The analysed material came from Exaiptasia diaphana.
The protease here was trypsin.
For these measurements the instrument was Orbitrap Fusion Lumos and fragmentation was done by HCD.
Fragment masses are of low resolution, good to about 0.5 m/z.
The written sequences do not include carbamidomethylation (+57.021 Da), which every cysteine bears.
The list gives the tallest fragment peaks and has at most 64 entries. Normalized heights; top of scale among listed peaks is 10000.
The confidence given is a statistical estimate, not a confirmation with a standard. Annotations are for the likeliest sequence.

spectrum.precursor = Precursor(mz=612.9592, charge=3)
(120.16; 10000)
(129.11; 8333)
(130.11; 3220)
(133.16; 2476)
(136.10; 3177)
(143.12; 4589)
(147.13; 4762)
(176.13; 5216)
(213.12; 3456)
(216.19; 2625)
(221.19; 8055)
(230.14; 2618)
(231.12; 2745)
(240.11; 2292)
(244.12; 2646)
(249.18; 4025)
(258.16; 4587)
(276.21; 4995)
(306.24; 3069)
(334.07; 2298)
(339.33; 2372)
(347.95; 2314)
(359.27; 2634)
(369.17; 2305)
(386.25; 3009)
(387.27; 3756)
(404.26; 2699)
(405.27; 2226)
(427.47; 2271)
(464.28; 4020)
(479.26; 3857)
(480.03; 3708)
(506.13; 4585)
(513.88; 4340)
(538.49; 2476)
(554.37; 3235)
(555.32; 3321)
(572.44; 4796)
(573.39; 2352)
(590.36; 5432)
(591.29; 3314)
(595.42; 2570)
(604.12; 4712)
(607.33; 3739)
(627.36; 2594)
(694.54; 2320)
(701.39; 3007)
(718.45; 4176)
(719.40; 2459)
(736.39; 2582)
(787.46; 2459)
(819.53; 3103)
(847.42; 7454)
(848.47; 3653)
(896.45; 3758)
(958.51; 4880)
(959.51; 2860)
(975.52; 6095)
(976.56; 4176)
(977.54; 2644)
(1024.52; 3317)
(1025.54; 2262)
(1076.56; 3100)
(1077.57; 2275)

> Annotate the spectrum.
{"147.13": "y1", "276.21": "y2", "405.27": "y3", "607.33": "y5", "736.39": "y6", "896.45": "y7", "1024.52": "y9", "244.12": "b2", "572.44": "b5", "129.11": "y1-18", "339.33": "b3-18", "554.37": "b5-18", "216.19": "a2", "573.39": "b5 M+1", "1025.54": "y9 M+1"}

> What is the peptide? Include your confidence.
DKLNTLQGACETTEEK (almost certain)

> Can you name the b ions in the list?
b2 and b5.

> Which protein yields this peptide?
Uncharacterized protein (A0A913XP83), residues 73 to 88.